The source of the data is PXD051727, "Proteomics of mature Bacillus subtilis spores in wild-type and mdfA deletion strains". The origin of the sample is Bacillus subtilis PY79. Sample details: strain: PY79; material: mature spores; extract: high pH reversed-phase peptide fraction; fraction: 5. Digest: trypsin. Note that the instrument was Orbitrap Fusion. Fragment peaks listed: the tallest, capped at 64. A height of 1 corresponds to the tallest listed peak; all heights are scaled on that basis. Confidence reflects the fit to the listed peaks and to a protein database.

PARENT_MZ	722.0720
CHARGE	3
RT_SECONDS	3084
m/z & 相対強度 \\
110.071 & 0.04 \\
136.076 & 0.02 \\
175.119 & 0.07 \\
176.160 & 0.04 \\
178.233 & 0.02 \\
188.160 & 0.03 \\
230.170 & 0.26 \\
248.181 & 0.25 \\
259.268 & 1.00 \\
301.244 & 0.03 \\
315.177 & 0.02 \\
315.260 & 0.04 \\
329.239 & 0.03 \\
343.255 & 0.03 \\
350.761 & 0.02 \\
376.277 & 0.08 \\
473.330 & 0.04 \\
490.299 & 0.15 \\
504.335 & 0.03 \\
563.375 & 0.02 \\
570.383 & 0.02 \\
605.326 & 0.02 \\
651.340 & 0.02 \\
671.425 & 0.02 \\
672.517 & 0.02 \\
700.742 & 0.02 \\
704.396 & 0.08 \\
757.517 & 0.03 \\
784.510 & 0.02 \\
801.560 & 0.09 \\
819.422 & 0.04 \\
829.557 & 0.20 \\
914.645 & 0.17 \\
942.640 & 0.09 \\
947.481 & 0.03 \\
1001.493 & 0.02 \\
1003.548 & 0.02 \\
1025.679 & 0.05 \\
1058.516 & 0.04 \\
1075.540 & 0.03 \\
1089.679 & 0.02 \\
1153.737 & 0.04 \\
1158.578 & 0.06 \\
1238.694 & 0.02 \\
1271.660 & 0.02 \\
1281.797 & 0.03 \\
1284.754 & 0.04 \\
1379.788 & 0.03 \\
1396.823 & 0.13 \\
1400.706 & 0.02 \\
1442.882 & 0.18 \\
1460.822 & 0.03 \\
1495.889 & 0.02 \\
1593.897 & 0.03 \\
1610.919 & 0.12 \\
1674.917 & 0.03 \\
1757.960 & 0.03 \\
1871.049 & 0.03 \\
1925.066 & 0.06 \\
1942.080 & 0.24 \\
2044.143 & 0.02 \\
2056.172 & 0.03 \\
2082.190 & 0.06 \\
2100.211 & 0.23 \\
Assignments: 230.170: intact tag; 829.557: b(3); 914.645: a(4); 490.299: y(4); 1396.823: b(8)-CH4SO; 1610.919: b(10)-CH4SO; 942.640: b(4); 801.560: a(3); 704.396: y(6); 175.119: y(1); 1158.578: y(10)-CH4SO; 1025.679: b(5)-CH4SO; 1153.737: b(6)-CH4SO; 819.422: y(7); 1058.516: y(9)-NH3; 315.260: a(1); 947.481: y(8); 1075.540: y(9); 1281.797: b(7)-CH4SO; 343.255: b(1); 1757.960: y(13)-CH4SO; 1871.049: b(12)-H2O; 1674.917: b(10); 1460.822: b(8); 700.742: precursor-CH4SO+++; 672.517: a(2); 605.326: y(5); 1400.706: y(12)-CH4SO; 1089.679: b(5); 1495.889: b(9)-CH4SO; 350.761: b(2)++; 1271.660: y(11)-CH4SO
Top hit: (+229.16)-LK(+229.16)EIM(+15.99)QQDVDITTR [99%]
Modified residues: a TMT 6/10/11-plex tag on the N-terminus, a TMT 6/10/11-plex tag on K2 and oxidation on M5
Error: -1.5 ppm
Backbone bonds with an ion: 11 of 13
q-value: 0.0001
From protein: Uncharacterized protein YraE (yraE, O06011)
Position in protein: 37-50